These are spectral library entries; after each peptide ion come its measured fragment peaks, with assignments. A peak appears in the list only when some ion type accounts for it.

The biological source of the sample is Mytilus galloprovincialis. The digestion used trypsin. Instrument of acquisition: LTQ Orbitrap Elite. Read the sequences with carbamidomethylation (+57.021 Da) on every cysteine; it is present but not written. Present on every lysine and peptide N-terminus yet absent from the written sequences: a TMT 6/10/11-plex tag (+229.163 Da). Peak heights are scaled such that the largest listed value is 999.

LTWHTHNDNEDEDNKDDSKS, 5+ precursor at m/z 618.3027
102.055	291	imm(E)
110.071	417	imm(H)
159.091	111	imm(W)
230.077	64	internal ND
230.170	999	whole tag
239.114	75	internal HT
343.254	141	b1
444.301	255	b2
463.306	210	y2
550.339	456	y3
602.386	91	a3
630.379	262	b3
647.357	73	y4-H2O
665.364	225	y4
702.358	116	internal DNKD
739.442	159	a4
767.437	285	b4
780.391	393	y5
840.488	68	a5
850.474	55	b5-H2O
868.488	354	b5
1366.729	76	y8
Est. probability: 99%

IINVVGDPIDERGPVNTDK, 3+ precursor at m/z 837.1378
230.170	999	whole tag
315.259	346	a1
326.169	134	internal DPI
343.254	441	b1
376.275	299	y1
456.337	255	b2
570.381	544	b3
669.450	347	b4
706.394	222	y4
768.517	182	b5
940.566	790	b7
959.538	285	y7
Est. probability: 99%

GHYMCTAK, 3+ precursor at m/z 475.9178
104.052	90	imm(M)
110.071	265	imm(H)
133.042	77	imm(C(cam))
136.075	697	imm(Y)
230.169	493	whole tag
287.191	110	b1
376.275	354	y1
396.255	232	a2
424.249	999	b2
447.312	333	y2
548.358	206	y3
559.317	111	a3
587.312	331	b3
708.390	210	y4
839.427	76	y5
Est. probability: 99%